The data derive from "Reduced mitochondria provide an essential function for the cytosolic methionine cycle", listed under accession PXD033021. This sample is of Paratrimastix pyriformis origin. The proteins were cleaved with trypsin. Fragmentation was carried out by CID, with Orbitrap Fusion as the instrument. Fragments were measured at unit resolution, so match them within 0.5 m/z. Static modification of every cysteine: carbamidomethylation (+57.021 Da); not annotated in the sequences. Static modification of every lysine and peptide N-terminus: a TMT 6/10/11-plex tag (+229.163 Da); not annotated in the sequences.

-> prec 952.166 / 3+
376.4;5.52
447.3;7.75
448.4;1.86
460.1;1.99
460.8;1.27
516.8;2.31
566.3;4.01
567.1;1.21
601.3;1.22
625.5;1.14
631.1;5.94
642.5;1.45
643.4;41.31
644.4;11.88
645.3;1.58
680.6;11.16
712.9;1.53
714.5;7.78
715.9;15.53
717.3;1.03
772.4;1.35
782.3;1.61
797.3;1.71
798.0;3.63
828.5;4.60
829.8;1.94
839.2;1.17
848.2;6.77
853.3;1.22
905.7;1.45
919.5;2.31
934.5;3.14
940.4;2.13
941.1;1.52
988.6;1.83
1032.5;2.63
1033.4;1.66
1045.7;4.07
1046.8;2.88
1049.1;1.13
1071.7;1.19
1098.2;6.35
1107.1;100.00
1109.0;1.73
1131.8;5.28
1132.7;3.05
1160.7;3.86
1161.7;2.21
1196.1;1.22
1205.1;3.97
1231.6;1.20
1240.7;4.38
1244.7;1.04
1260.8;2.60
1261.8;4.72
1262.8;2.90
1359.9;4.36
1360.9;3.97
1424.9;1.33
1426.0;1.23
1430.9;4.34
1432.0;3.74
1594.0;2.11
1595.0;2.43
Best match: AAQTGNFLVEVAYTDGCNAPVAK
Estimated probability: 0.99
Elemental formula: C120[13C]8H202N30[15N]2O39S
Intensity explained: 50%
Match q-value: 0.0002
Protein match: Membrane-associated protein (PAPYR_1043, A0ABQ8UVC9)
Taxon: Paratrimastix pyriformis
Precursor neutral mass: 2853.476 Da
Fragment annotation:
376.4;5.52 [y1]
447.3;7.75 [y2]
448.4;1.86 [y2+i]
460.1;1.99 [unknown]
460.8;1.27 [unknown]
516.8;2.31 [unknown]
566.3;4.01 [unknown]
567.1;1.21 [unknown]
601.3;1.22 [unknown]
625.5;1.14 [unknown]
631.1;5.94 [unknown]
642.5;1.45 [unknown]
643.4;41.31 [y4]
644.4;11.88 [y4+i]
645.3;1.58 [unknown]
680.6;11.16 [b11(2+)]
712.9;1.53 [unknown]
714.5;7.78 [y5]
715.9;15.53 [b12(2+)]
717.3;1.03 [unknown]
772.4;1.35 [unknown]
782.3;1.61 [unknown]
797.3;1.71 [unknown]
798.0;3.63 [unknown]
828.5;4.60 [y6]
829.8;1.94 [unknown]
839.2;1.17 [unknown]
848.2;6.77 [b14(2+)]
853.3;1.22 [unknown]
905.7;1.45 [unknown]
919.5;2.31 [b7]
934.5;3.14 [unknown]
940.4;2.13 [unknown]
941.1;1.52 [unknown]
988.6;1.83 [unknown]
1032.5;2.63 [b8]
1033.4;1.66 [b8+i]
1045.7;4.07 [y8]
1046.8;2.88 [y8+i]
1049.1;1.13 [unknown]
1071.7;1.19 [unknown]
1098.2;6.35 [unknown]
1107.1;100.00 [unknown]
1109.0;1.73 [unknown]
1131.8;5.28 [b9]
1132.7;3.05 [b9+i]
1160.7;3.86 [y9]
1161.7;2.21 [y9+i]
1196.1;1.22 [unknown]
1205.1;3.97 [unknown]
1231.6;1.20 [unknown]
1240.7;4.38 [unknown]
1244.7;1.04 [unknown]
1260.8;2.60 [b10]
1261.8;4.72 [y10]
1262.8;2.90 [y10+i]
1359.9;4.36 [b11]
1360.9;3.97 [b11+i]
1424.9;1.33 [unknown]
1426.0;1.23 [unknown]
1430.9;4.34 [b12]
1432.0;3.74 [b12+i]
1594.0;2.11 [b13]
1595.0;2.43 [y13]